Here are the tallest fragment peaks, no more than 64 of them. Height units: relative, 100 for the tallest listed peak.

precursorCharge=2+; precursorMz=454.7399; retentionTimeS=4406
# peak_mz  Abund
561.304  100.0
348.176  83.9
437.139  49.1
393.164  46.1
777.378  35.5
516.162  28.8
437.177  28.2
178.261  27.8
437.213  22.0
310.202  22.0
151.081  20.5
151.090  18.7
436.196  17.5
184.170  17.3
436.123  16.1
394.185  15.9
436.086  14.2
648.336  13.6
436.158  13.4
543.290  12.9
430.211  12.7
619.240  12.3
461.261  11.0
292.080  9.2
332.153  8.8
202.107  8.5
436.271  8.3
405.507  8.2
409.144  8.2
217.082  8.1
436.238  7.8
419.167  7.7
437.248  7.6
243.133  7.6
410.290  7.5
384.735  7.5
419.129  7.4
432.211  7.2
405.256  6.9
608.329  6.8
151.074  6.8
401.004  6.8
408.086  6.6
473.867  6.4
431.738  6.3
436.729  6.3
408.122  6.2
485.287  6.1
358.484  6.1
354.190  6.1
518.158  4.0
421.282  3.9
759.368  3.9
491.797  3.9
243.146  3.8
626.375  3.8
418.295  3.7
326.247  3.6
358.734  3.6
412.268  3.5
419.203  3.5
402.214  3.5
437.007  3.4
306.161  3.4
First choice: AQTFLSEI, favoured, 75%; or GTFAALSEL, outside chance, 15%; or TFAQLSEL, outside chance, 10%
More than one peptide fits the precursor and some of the fragments.
Fragment ions under the best match: y2-H2O at 243.133; y3 at 348.176; b4-H2O at 430.211; y4 at 461.261; b5-H2O at 543.290; b5 at 561.304; y5 at 608.329; b6 at 648.336; b7-H2O at 759.368; b7 at 777.378

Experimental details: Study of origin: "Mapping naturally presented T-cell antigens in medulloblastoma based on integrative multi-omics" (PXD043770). Sample: Homo sapiens. Sample details: material: brain tumor tissue; clinical group: medulloblastoma; extract: HLA class I immunoprecipitation (W6/32). Undigested sample; no protease applied. Mass spectrometer: Orbitrap Fusion Lumos. Fragmentation method: CID.